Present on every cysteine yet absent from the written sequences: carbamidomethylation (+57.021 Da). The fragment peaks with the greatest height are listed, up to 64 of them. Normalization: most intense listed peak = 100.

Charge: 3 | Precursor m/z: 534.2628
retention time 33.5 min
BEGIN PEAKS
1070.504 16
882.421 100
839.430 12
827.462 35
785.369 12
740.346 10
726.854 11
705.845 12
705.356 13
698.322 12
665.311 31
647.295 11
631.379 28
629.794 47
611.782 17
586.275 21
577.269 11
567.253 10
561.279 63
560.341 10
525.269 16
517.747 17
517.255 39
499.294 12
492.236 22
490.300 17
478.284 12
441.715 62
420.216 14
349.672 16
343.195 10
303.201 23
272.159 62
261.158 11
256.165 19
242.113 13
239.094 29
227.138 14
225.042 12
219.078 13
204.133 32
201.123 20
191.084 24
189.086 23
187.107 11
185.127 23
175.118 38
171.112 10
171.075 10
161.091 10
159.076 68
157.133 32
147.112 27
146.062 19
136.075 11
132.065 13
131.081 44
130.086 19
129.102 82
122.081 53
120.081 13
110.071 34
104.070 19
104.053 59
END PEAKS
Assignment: SALASTSTPSHPMSAR (high)
Modifications: none; Elemental formula: C65H109N21O24S; Share of listed intensity explained: 54%
Annotation:
104.053  Imm-M
110.071  Imm-H
131.081  a2
157.133  internal-AL-CO
159.076  b2
161.091  internal-ST-CO
171.075  internal-ST-H2O
175.118  y1
185.127  internal-AL
189.086  internal-ST
191.084  internal-MS-CO
219.078  internal-MS
256.165  internal-ALA
272.159  b3
343.195  b4
349.672  y6^2
441.715  y8^2
492.236  y9^2
561.279  y5
577.269  y11-H2O^2
586.275  y11^2
629.794  y12^2
665.311  y13^2
785.369  y7
882.421  y8
1070.504  y10

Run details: Species sampled: Marchantia polymorpha. Digestion enzyme: trypsin. Recorded with HCD fragmentation (instrument: Q Exactive Plus).